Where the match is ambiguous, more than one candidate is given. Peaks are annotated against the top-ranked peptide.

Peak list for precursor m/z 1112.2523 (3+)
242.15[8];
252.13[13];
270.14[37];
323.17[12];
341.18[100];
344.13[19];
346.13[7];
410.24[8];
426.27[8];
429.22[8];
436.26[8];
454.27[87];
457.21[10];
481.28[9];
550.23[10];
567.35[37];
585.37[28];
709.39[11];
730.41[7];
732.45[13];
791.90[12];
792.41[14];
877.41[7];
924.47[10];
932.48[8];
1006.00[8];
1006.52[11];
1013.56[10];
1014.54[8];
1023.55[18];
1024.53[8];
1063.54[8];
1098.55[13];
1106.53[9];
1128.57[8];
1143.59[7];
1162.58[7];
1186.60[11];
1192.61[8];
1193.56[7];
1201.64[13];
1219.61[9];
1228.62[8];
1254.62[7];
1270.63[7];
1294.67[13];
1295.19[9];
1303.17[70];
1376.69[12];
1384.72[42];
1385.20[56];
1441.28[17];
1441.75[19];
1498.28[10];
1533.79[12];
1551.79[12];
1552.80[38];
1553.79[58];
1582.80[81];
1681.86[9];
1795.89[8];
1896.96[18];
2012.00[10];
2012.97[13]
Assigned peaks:
585.37 y5+
732.45 y6+
1013.56 y9+
1270.63 y11+
1582.80 y14+
791.90 y14++
1681.86 y15+
1795.89 y16+
1896.96 y17+
2012.00 y18+
1098.55 y20++
1162.58 y21++
1254.62 y23++
1303.17 y24++
1384.72 y25++
270.14 b2+
341.18 b3+
454.27 b4+
567.35 b5+
730.41 b6+
1294.67 y24-NH3++
252.13 b2-H2O+
323.17 b3-H2O+
436.26 b4-H2O+
242.15 a2+
426.27 a4+
410.24 internal PALQ
481.28 internal PALQA
792.41 y14++ iso1
ID: [Acetyl]-VQALIYPALQALDTNVPSQQEGSHFPVLTR - 85%
Intensity explained: 59%; Protein match: Arylacetamide deacetylase (Aadac, Q99PG0); Position in protein: 213-242; Protein's organism: Mus musculus; Order not shown by the fragments: V1-Q2, A8-L9, A11-L12, P17-Q19, Q20-E21, G22-H24, P26-R30

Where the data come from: The analysed material came from Mus musculus. Jejunum enterocyte lysates (Triton X-100/NP40); lactose-agarose pull-down with on-bead trypsin/LysC digestion, or Gal3-His Ni-NTA pull-down, SDS-PAGE band, in-gel digestion, StageTip desalting; nanoLC-MS/MS on Q Exactive HF-X or Orbitrap Fusion. The sample: strain: C57BL/6; material: jejunum enterocytes. The proteins underwent trypsin digestion. Note that fragmentation was by HCD.